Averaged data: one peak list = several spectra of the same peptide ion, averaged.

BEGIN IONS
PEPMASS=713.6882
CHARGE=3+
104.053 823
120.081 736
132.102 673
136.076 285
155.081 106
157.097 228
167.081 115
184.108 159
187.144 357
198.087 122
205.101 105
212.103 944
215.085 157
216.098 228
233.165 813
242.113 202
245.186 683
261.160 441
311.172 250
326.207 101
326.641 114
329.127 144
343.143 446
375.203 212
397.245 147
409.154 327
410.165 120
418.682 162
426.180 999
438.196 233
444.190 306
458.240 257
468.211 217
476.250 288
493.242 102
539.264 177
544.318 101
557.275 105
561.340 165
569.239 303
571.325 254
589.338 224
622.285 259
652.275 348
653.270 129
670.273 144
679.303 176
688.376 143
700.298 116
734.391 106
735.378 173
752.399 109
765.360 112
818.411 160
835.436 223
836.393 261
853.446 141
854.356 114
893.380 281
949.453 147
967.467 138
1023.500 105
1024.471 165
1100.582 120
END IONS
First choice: FLNTLYTMGPSPEPNMTIL, probability 99%
PTMs: none
Formula: C97H151N21O29S2
Calculated mass: 2138.0428 Da
Share of listed intensity explained: 63%
Cleavages seen: 9 of 18
Organism: Escherichia coli
Peak assignments: {"104.053": "immonium M", "120.081": "immonium F", "132.102": "y1", "136.076": "immonium Y", "155.081": "int(GP)", "184.108": "int(PN-CO)", "198.087": "int(NT-H2O)", "212.103": "int(PN)", "216.098": "int(NT)", "233.165": "a2", "242.113": "int(GPS)", "245.186": "y2", "261.160": "b2", "343.143": "int(PNM)", "375.203": "b3", "438.196": "int(PEPN)", "444.190": "int(PNMT)", "458.240": "b4-H2O", "476.250": "b4", "557.275": "int(PNMTI)", "561.340": "a5", "569.239": "int(PEPNM)", "571.325": "b5-H2O", "589.338": "b5", "622.285": "int(PSPEPN)", "688.376": "y6", "734.391": "b6-H2O", "735.378": "b6-NH3", "752.399": "b6", "835.436": "b7-H2O", "853.446": "b7", "967.467": "b8-NH3", "1023.500": "b9-H2O"}

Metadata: The sample originates from Escherichia coli. The spectra were recorded with HCD fragmentation.